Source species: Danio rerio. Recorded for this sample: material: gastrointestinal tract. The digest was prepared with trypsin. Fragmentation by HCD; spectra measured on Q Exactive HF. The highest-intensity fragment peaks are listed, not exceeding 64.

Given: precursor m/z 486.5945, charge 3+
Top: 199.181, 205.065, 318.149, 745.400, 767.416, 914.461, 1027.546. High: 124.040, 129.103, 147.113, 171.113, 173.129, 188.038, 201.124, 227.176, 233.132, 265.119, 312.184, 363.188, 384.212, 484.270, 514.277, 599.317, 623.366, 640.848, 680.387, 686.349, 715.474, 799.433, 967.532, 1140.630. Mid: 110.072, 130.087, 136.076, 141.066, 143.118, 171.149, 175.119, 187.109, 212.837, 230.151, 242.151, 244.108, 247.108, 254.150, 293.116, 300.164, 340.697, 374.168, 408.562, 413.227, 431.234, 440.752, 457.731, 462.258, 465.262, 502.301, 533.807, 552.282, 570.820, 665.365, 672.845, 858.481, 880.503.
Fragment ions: 110.072 = H immonium, 129.103 = y1-H2O, 130.087 = y1-NH3, 143.118 = a2, 147.113 = y1, 171.113 = b2, 254.150 = b3-CH4SO, 300.164 = y5²⁺, 318.149 = b3, 363.188 = y3, 413.227 = b4-H2O, 431.234 = b4, 457.731 = y8²⁺, 462.258 = y4, 465.262 = precursor-CH4SO³⁺, 514.277 = y9²⁺, 570.820 = y10²⁺, 599.317 = y5, 640.848 = y12-CH4SO²⁺, 672.845 = y12²⁺, 686.349 = y6, 799.433 = y7, 914.461 = y8, 1027.546 = y9, 1140.630 = y10
Possible sequences: {"IGM[Oxidation]LIDLSHVSEK": "near certain"}
Modified residues: oxidation on M3 | Elemental formula: C63H108N16O21S | Monoisotopic mass: 1456.7596 Da | Mass error: +1.4 ppm | Intensity explained: 41% | Bond coverage: 11 of 12 | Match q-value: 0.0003 | Protein match: Dipeptidase (dpep1, F1QFU9) | Organism: Danio rerio | Measured neutral mass: 1456.762 Da | Order not shown by the fragments: S11-E12